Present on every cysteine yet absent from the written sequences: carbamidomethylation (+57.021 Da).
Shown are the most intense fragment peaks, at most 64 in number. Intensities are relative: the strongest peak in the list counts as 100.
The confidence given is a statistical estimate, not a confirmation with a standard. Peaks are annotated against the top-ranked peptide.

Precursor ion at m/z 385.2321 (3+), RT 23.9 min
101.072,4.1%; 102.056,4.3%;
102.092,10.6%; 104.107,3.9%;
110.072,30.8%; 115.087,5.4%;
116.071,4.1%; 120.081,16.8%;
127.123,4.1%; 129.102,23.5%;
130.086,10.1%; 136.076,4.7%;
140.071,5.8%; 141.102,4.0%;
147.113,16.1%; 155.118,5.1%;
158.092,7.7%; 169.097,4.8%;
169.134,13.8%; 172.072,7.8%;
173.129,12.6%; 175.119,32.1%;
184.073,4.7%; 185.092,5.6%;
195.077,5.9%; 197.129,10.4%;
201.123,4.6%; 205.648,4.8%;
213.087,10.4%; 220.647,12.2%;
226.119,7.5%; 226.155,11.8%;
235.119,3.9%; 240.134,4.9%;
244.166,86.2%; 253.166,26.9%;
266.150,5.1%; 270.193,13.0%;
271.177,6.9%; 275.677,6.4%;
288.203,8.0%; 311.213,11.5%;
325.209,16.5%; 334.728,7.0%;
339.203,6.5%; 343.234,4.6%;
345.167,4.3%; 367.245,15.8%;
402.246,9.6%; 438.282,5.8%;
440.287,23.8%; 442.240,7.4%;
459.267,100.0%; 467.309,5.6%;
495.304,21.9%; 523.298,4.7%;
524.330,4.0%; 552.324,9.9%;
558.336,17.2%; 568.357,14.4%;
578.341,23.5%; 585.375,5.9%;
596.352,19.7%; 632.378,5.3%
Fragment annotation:
| m/z | ion |
|---|---|
| 175.119 | y1 |
| 288.203 | y2 |
| 402.246 | y3 |
| 459.267 | y4 |
| 558.336 | y5 |
| 270.193 | b2 |
| 367.245 | b3 |
| 438.282 | b4 |
| 495.304 | b5 |
| 596.352 | b6 |
| 158.092 | y1-NH3 |
| 271.177 | y2-NH3 |
| 442.240 | y4-NH3 |
| 253.166 | b2-NH3 |
| 578.341 | b6-H2O |
| 467.309 | a5 |
| 568.357 | a6 |
| 226.119 | int. PAG |
Suggested sequence: LRPAGTVGNIR
Confidence: 99%
Competing matches: nothing close
Mods: none | Formula: C49H88N18O14 | Theoretical neutral mass: 1152.6727 Da | Explained intensity: 42% | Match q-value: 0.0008 | Neutral mass: 1152.674 Da

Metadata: The sample was prepared from Macrostomum lignano. Recorded for this sample: strain: DV1. For digestion, trypsin was used. The spectra come from Q Exactive, and fragmentation was by HCD.